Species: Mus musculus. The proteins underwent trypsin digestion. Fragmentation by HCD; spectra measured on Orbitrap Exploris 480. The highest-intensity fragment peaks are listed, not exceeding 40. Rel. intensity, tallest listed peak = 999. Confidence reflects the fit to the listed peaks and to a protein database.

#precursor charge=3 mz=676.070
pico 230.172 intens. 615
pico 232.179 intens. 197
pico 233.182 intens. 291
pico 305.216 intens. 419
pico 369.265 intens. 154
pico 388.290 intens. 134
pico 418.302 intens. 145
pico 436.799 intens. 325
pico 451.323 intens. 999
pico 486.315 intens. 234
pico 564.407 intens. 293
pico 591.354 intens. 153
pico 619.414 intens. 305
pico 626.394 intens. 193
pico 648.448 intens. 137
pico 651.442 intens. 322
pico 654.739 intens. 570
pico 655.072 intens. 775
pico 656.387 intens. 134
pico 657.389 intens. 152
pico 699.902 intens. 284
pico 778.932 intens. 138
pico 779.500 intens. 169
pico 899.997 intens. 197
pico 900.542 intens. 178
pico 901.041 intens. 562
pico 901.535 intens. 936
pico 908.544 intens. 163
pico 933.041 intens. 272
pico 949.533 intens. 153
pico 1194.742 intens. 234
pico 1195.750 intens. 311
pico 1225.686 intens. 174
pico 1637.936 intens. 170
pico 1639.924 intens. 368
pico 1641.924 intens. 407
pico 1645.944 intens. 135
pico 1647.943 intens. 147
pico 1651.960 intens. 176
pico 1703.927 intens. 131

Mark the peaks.
- y1 +K[TMTpro], 451.323
- y2 +I, 564.407
- y3 +S, 651.442
- y4 +Q, 779.500
- y5 +E, 908.544
- b1^2+ +[TMTpro]-K[TMTpro], 369.265
- b3^2+ +YA, 486.315
- y8-CH4SO, 1225.686
- precursor-CH4SO^3+, 654.739
- tag ion, 305.216
- precursor-CH4SO^3+ M+1, 655.072

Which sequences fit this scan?
[TMTpro]-K[TMTpro]YAM[Oxidation]EQSIK[TMTpro], confident